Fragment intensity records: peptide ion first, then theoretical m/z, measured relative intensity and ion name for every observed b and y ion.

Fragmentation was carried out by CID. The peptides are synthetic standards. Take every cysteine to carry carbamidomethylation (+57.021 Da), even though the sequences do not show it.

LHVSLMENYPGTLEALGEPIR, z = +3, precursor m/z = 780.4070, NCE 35
{"mz": 385.256, "int": 22} y(3),
{"mz": 499.287, "int": 1} y(9)^2,
{"mz": 514.298, "int": 28} y(4),
{"mz": 544.266, "int": 6} b(9)^2,
{"mz": 550.335, "int": 1} b(5),
{"mz": 571.320, "int": 100} y(5),
{"mz": 592.792, "int": 1} b(10)^2,
{"mz": 626.848, "int": 39} y(12)^2,
{"mz": 671.827, "int": 5} b(12)^2,
{"mz": 681.375, "int": 2} b(6),
{"mz": 684.404, "int": 22} y(6),
{"mz": 708.380, "int": 4} y(13)^2,
{"mz": 728.369, "int": 15} b(13)^2,
{"mz": 755.441, "int": 18} y(7),
{"mz": 765.402, "int": 1} y(14)^2,
{"mz": 792.890, "int": 8} b(14)^2,
{"mz": 810.418, "int": 5} b(7),
{"mz": 828.409, "int": 44} b(15)^2,
{"mz": 829.923, "int": 10} y(15)^2,
{"mz": 884.484, "int": 64} y(8),
{"mz": 895.443, "int": 3} y(16)^2,
{"mz": 913.461, "int": 50} b(17)^2,
{"mz": 924.461, "int": 6} b(8),
{"mz": 977.983, "int": 55} b(18)^2,
{"mz": 997.568, "int": 6} y(9),
{"mz": 1083.051, "int": 12} b(20)^2,
{"mz": 1087.524, "int": 20} b(9),
{"mz": 1098.615, "int": 1} y(10),
{"mz": 1155.637, "int": 3} y(11),
{"mz": 1252.690, "int": 11} y(12)

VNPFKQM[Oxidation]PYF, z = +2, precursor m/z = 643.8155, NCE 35
{"mz": 214.119, "int": 2} b(2),
{"mz": 426.202, "int": 5} y(3),
{"mz": 537.260, "int": 100} y(8)^2,
{"mz": 561.276, "int": 11} b(9)^2,
{"mz": 594.281, "int": 3} y(9)^2,
{"mz": 829.391, "int": 2} y(6),
{"mz": 861.429, "int": 6} b(7),
{"mz": 1073.512, "int": 13} y(8)

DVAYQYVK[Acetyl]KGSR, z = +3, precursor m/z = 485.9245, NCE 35
{"mz": 215.103, "int": 11} b(2),
{"mz": 286.140, "int": 3} b(3),
{"mz": 440.256, "int": 1} y(7)^2,
{"mz": 449.203, "int": 1} b(4),
{"mz": 504.285, "int": 5} y(8)^2,
{"mz": 585.817, "int": 18} y(9)^2,
{"mz": 621.336, "int": 100} y(10)^2

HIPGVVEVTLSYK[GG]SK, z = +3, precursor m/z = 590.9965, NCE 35
{"mz": 234.145, "int": 8} y(2),
{"mz": 251.150, "int": 25} b(2),
{"mz": 302.184, "int": 4} b(6)^2,
{"mz": 363.693, "int": 2} y(5)^2,
{"mz": 366.706, "int": 18} b(7)^2,
{"mz": 405.224, "int": 2} b(4),
{"mz": 416.240, "int": 23} b(8)^2,
{"mz": 420.235, "int": 6} y(6)^2,
{"mz": 466.764, "int": 50} b(9)^2,
{"mz": 470.759, "int": 16} y(7)^2,
{"mz": 476.283, "int": 26} y(3),
{"mz": 504.293, "int": 21} b(5),
{"mz": 520.293, "int": 16} y(8)^2,
{"mz": 523.306, "int": 7} b(10)^2,
{"mz": 566.822, "int": 26} b(11)^2,
{"mz": 584.814, "int": 6} y(9)^2,
{"mz": 603.361, "int": 19} b(6),
{"mz": 634.348, "int": 3} y(10)^2,
{"mz": 639.346, "int": 56} y(4),
{"mz": 648.353, "int": 3} b(12)^2,
{"mz": 726.378, "int": 100} y(5),
{"mz": 732.404, "int": 41} b(7),
{"mz": 760.920, "int": 89} y(13)^2,
{"mz": 769.422, "int": 12} b(13)^2,
{"mz": 812.938, "int": 10} b(14)^2,
{"mz": 817.462, "int": 9} y(14)^2,
{"mz": 831.472, "int": 21} b(8),
{"mz": 839.462, "int": 37} y(6),
{"mz": 932.520, "int": 22} b(9),
{"mz": 940.510, "int": 26} y(7),
{"mz": 1039.578, "int": 4} y(8),
{"mz": 1045.604, "int": 6} b(10),
{"mz": 1132.636, "int": 1} b(11),
{"mz": 1295.699, "int": 2} b(12)

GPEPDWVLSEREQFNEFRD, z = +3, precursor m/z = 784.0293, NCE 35
{"mz": 284.124, "int": 3} b(3),
{"mz": 437.214, "int": 2} y(3),
{"mz": 620.789, "int": 3} y(9)^2,
{"mz": 685.310, "int": 2} y(10)^2,
{"mz": 728.826, "int": 5} y(11)^2,
{"mz": 762.360, "int": 1} b(13)^2,
{"mz": 827.368, "int": 1} y(6),
{"mz": 834.902, "int": 8} y(13)^2,
{"mz": 835.894, "int": 3} b(14)^2,
{"mz": 927.942, "int": 12} y(14)^2,
{"mz": 957.437, "int": 1} b(16)^2,
{"mz": 985.456, "int": 3} y(15)^2,
{"mz": 1033.982, "int": 100} y(16)^2,
{"mz": 1098.503, "int": 9} y(17)^2

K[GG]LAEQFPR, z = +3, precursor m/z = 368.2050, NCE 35
{"mz": 136.589, "int": 3} y(2)^2,
{"mz": 175.119, "int": 8} y(1),
{"mz": 210.124, "int": 9} y(3)^2,
{"mz": 214.137, "int": 7} b(3)^2,
{"mz": 272.172, "int": 69} y(2),
{"mz": 274.153, "int": 19} y(4)^2,
{"mz": 278.658, "int": 17} b(4)^2,
{"mz": 338.674, "int": 19} y(5)^2,
{"mz": 342.687, "int": 100} b(5)^2,
{"mz": 356.229, "int": 52} b(2),
{"mz": 374.193, "int": 2} y(6)^2,
{"mz": 416.222, "int": 54} b(6)^2,
{"mz": 419.240, "int": 81} y(3),
{"mz": 427.266, "int": 17} b(3),
{"mz": 430.735, "int": 16} y(7)^2,
{"mz": 464.748, "int": 3} b(7)^2,
{"mz": 547.299, "int": 13} y(4),
{"mz": 556.309, "int": 16} b(4),
{"mz": 676.341, "int": 2} y(5),
{"mz": 684.367, "int": 10} b(5)

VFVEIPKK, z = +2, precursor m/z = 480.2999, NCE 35
{"mz": 147.113, "int": 1} y(1),
{"mz": 247.144, "int": 36} b(2),
{"mz": 346.213, "int": 7} b(3),
{"mz": 357.231, "int": 8} y(6)^2,
{"mz": 372.261, "int": 13} y(3),
{"mz": 430.766, "int": 18} y(7)^2,
{"mz": 485.345, "int": 4} y(4),
{"mz": 588.339, "int": 6} b(5),
{"mz": 614.387, "int": 28} y(5),
{"mz": 713.456, "int": 100} y(6),
{"mz": 813.487, "int": 1} b(7),
{"mz": 860.524, "int": 9} y(7)

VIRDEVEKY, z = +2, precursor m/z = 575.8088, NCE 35
{"mz": 182.081, "int": 3} y(1),
{"mz": 310.176, "int": 12} y(2),
{"mz": 369.261, "int": 2} b(3),
{"mz": 421.224, "int": 6} b(7)^2,
{"mz": 439.219, "int": 4} y(3),
{"mz": 469.733, "int": 4} y(7)^2,
{"mz": 484.288, "int": 14} b(4),
{"mz": 485.272, "int": 13} b(8)^2,
{"mz": 526.275, "int": 1} y(8)^2,
{"mz": 538.287, "int": 5} y(4),
{"mz": 613.330, "int": 12} b(5),
{"mz": 667.330, "int": 5} y(5),
{"mz": 712.399, "int": 37} b(6),
{"mz": 782.357, "int": 2} y(6),
{"mz": 841.441, "int": 100} b(7),
{"mz": 938.458, "int": 2} y(7),
{"mz": 969.536, "int": 14} b(8)

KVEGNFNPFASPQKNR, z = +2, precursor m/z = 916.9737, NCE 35
{"mz": 289.162, "int": 2} y(2),
{"mz": 357.213, "int": 3} b(3),
{"mz": 417.257, "int": 2} y(3),
{"mz": 522.783, "int": 4} y(9)^2,
{"mz": 528.278, "int": 4} b(5),
{"mz": 545.315, "int": 3} y(4),
{"mz": 579.804, "int": 2} y(10)^2,
{"mz": 642.368, "int": 41} y(5),
{"mz": 644.820, "int": 2} b(12)^2,
{"mz": 653.339, "int": 2} y(11)^2,
{"mz": 675.346, "int": 7} b(6),
{"mz": 710.360, "int": 3} y(12)^2,
{"mz": 729.400, "int": 47} y(6),
{"mz": 738.871, "int": 21} y(13)^2,
{"mz": 772.896, "int": 15} b(14)^2,
{"mz": 789.389, "int": 24} b(7),
{"mz": 800.437, "int": 20} y(7),
{"mz": 803.392, "int": 20} y(14)^2,
{"mz": 829.918, "int": 2} b(15)^2,
{"mz": 852.926, "int": 20} y(15)^2,
{"mz": 886.442, "int": 4} b(8),
{"mz": 947.506, "int": 10} y(8),
{"mz": 1033.510, "int": 6} b(9),
{"mz": 1044.558, "int": 100} y(9),
{"mz": 1104.547, "int": 19} b(10),
{"mz": 1158.601, "int": 37} y(10),
{"mz": 1191.579, "int": 17} b(11),
{"mz": 1288.632, "int": 2} b(12),
{"mz": 1305.670, "int": 15} y(11),
{"mz": 1416.691, "int": 3} b(13),
{"mz": 1419.713, "int": 3} y(12),
{"mz": 1476.734, "int": 16} y(13),
{"mz": 1544.786, "int": 3} b(14),
{"mz": 1605.777, "int": 4} y(14),
{"mz": 1658.828, "int": 3} b(15),
{"mz": 1704.845, "int": 1} y(15)

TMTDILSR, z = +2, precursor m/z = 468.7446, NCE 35
{"mz": 175.119, "int": 2} y(1),
{"mz": 233.095, "int": 24} b(2),
{"mz": 262.151, "int": 7} y(2),
{"mz": 334.143, "int": 8} b(3),
{"mz": 352.701, "int": 2} y(6)^2,
{"mz": 375.235, "int": 12} y(3),
{"mz": 418.221, "int": 3} y(7)^2,
{"mz": 449.170, "int": 3} b(4),
{"mz": 488.319, "int": 5} y(4),
{"mz": 562.254, "int": 5} b(5),
{"mz": 603.346, "int": 10} y(5),
{"mz": 675.338, "int": 5} b(6),
{"mz": 704.394, "int": 100} y(6)

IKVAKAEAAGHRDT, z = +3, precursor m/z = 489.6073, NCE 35
{"mz": 242.186, "int": 8} b(2),
{"mz": 264.630, "int": 1} y(4)^2,
{"mz": 293.141, "int": 3} y(5)^2,
{"mz": 328.659, "int": 2} y(6)^2,
{"mz": 341.255, "int": 4} b(3),
{"mz": 364.178, "int": 6} y(7)^2,
{"mz": 370.737, "int": 2} b(7)^2,
{"mz": 391.194, "int": 3} y(3),
{"mz": 406.255, "int": 3} b(8)^2,
{"mz": 412.292, "int": 5} b(4),
{"mz": 428.699, "int": 1} y(8)^2,
{"mz": 441.774, "int": 4} b(9)^2,
{"mz": 464.218, "int": 7} y(9)^2,
{"mz": 470.285, "int": 4} b(10)^2,
{"mz": 528.253, "int": 11} y(4),
{"mz": 538.814, "int": 2} b(11)^2,
{"mz": 540.387, "int": 1} b(5),
{"mz": 563.784, "int": 18} y(11)^2,
{"mz": 585.274, "int": 11} y(5),
{"mz": 611.424, "int": 1} b(6),
{"mz": 613.318, "int": 100} y(12)^2,
{"mz": 616.865, "int": 5} b(12)^2,
{"mz": 656.311, "int": 5} y(6),
{"mz": 674.378, "int": 6} b(13)^2,
{"mz": 677.365, "int": 18} y(13)^2,
{"mz": 727.348, "int": 3} y(7),
{"mz": 740.466, "int": 2} b(7),
{"mz": 856.391, "int": 2} y(8),
{"mz": 927.428, "int": 2} y(9)

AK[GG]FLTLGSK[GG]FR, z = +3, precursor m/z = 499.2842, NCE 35
{"mz": 175.119, "int": 5} y(1),
{"mz": 282.666, "int": 8} y(3)^2,
{"mz": 314.182, "int": 10} b(2),
{"mz": 322.187, "int": 44} y(2),
{"mz": 326.182, "int": 24} y(4)^2,
{"mz": 338.195, "int": 7} b(5)^2,
{"mz": 354.693, "int": 58} y(5)^2,
{"mz": 394.737, "int": 7} b(6)^2,
{"mz": 411.235, "int": 36} y(6)^2,
{"mz": 423.248, "int": 8} b(7)^2,
{"mz": 461.251, "int": 64} b(3),
{"mz": 466.764, "int": 9} b(8)^2,
{"mz": 518.301, "int": 4} y(8)^2,
{"mz": 564.325, "int": 22} y(3),
{"mz": 574.335, "int": 18} b(4),
{"mz": 587.833, "int": 24} b(9)^2,
{"mz": 591.835, "int": 36} y(9)^2,
{"mz": 651.357, "int": 34} y(4),
{"mz": 661.367, "int": 5} b(10)^2,
{"mz": 675.382, "int": 48} b(5),
{"mz": 708.379, "int": 100} y(5),
{"mz": 712.904, "int": 2} y(10)^2,
{"mz": 788.466, "int": 26} b(6),
{"mz": 821.463, "int": 9} y(6),
{"mz": 845.488, "int": 8} b(7),
{"mz": 922.510, "int": 3} y(7),
{"mz": 932.520, "int": 1} b(8)